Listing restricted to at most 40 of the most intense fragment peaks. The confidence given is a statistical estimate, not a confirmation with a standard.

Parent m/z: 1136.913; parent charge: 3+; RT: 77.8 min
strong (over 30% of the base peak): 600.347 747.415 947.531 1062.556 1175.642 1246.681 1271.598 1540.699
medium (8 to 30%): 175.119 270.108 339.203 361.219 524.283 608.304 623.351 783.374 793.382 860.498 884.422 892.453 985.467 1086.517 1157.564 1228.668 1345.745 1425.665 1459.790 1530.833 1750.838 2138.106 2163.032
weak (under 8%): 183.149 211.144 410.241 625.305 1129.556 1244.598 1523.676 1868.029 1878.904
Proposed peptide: RS(-h2o)ADGGVSATTTANPGDPLQANVAIDSLFPAASVR, probability 0.40; or RSAD(-h2o)GGVSATTTANPGDPLQANVAIDSLFPAASVR, probability 0.40; or RSADGGVS(-h2o)ATTTANPGDPLQANVAIDSLFPAASVR, probability 0.05
From protein: IPTL-CTERM protein sorting domain-containing protein (MELA_00855, A0A564ZIL9); Measured neutral mass: 3407.717 Da
Peak annotations under the best match:
| m/z | ion |
|---|---|
| 175.119 | y1 |
| 183.149 | internal-PL-CO |
| 211.144 | internal-PL |
| 270.108 | internal-PGD |
| 339.203 | internal-PLQ |
| 361.219 | y3 |
| 410.241 | internal-PLQA |
| 524.283 | internal-PLQAN |
| 600.347 | y6 |
| 608.304 | internal-PGDPLQ |
| 623.351 | internal-PLQANV |
| 625.305 | b7 |
| 747.415 | y7 |
| 783.374 | b9 |
| 860.498 | y8 |
| 884.422 | b10 |
| 947.531 | y9 |
| 985.467 | b11 |
| 1062.556 | y10 |
| 1086.517 | b12 |
| 1129.556 | a13 |
| 1157.564 | b13 |
| 1175.642 | y11 |
| 1228.668 | y12-H2O |
| 1246.681 | y12 |
| 1271.598 | b14 |
| 1345.745 | y13 |
| 1425.665 | b16 |
| 1459.790 | y14 |
| 1523.676 | b17-NH3 |
| 1530.833 | y15 |
| 1540.699 | b17 |
| 1750.838 | b19 |
| 1878.904 | b20 |
| 2138.106 | y21 |
| 2163.032 | b23 |

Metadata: organism=Candidatus Methylomirabilis lanthanidiphila. The proteins underwent trypsin digestion. Instrument = Q Exactive.